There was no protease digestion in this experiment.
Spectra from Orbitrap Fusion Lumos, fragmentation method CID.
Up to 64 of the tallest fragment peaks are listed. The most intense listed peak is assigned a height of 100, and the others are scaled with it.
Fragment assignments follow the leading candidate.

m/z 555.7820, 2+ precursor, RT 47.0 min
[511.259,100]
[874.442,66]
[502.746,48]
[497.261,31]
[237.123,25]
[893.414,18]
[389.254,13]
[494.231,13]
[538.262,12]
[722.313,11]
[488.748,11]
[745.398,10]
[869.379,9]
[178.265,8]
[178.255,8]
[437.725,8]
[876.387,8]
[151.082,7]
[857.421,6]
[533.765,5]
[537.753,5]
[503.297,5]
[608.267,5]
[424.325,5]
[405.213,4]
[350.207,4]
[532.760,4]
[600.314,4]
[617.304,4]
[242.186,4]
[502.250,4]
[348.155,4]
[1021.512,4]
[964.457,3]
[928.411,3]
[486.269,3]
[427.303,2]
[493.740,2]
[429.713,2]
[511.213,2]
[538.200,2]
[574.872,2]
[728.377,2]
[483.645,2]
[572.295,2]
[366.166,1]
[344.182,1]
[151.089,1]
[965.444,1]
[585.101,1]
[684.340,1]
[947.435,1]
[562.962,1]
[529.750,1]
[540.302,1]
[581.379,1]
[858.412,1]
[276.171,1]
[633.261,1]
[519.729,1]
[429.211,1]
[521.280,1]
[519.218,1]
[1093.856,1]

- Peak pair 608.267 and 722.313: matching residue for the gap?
  The separation is 114.046, consistent with asparagine (N) at residue mass 114.043.

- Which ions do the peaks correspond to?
  237.123 is y2 +FA; 366.166 is y3 +E; 608.267 is y5 +NQ; 722.313 is y6 +N; 869.379 is y7 +F; 242.186 is b2 +KI; 389.254 is b3 +F; 503.297 is b4 +N; 745.398 is b6 +NQ; 874.442 is b7 +E; 437.725 is b7(2+); 1021.512 is b8 +F; 511.259 is b8(2+); 348.155 is y3-H2O; 964.457 is y8-H2O; 965.444 is y8-NH3; 486.269 is b4-NH3; 600.314 is b5-NH3; 728.377 is b6-NH3; 857.421 is b7-NH3; 429.211 is b7-NH3(2+); 502.250 is b8-H2O(2+); 502.746 is b8-NH3(2+); 519.218 is NQEF internal

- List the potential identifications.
  KIFNNQEFA (prob. 99%)